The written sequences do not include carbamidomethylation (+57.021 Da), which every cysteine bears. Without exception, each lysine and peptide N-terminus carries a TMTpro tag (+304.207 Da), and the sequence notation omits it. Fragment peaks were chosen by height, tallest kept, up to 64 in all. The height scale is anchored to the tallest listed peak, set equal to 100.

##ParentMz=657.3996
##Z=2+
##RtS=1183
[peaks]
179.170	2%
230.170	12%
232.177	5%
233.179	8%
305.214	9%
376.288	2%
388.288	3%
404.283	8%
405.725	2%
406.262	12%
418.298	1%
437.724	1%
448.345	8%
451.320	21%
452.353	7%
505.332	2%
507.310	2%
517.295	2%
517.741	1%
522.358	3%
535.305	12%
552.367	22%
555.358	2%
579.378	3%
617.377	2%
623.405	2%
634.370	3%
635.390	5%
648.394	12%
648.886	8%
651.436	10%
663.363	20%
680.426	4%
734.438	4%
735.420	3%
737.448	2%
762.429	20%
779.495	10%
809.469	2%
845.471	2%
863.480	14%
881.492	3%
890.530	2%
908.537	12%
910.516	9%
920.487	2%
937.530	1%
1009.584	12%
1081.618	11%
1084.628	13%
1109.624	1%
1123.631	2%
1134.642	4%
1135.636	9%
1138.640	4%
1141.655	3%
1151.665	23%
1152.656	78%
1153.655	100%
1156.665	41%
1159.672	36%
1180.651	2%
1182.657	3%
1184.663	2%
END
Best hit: TVEGTAK
Certainty: 0.90
Modified residues: only the fixed ones
Molecular formula: C45[13C]14H102N10[15N]4O18
Precursor error: -0.1 ppm
Explained intensity: 17%
Backbone bonds with an ion: 6 of 6
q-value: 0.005
Residues the ladder does not order: none
Identified fragments: intact tag at 305.214, b1 at 406.262, y1 at 451.320, b2 at 505.332, y2 at 522.358, y3 at 623.405, b3 at 634.370, precursor-H2O^2 at 648.394, precursor-NH3^2 at 648.886, y4 at 680.426, y5 at 809.469, b6-H2O at 845.471, b6 at 863.480, y6-H2O at 890.530, y6 at 908.537

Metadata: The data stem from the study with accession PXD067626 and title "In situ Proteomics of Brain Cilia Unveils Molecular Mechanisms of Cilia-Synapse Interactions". Organism(s): Mus musculus. Peptides were generated by digestion with trypsin. Fragmentation = HCD.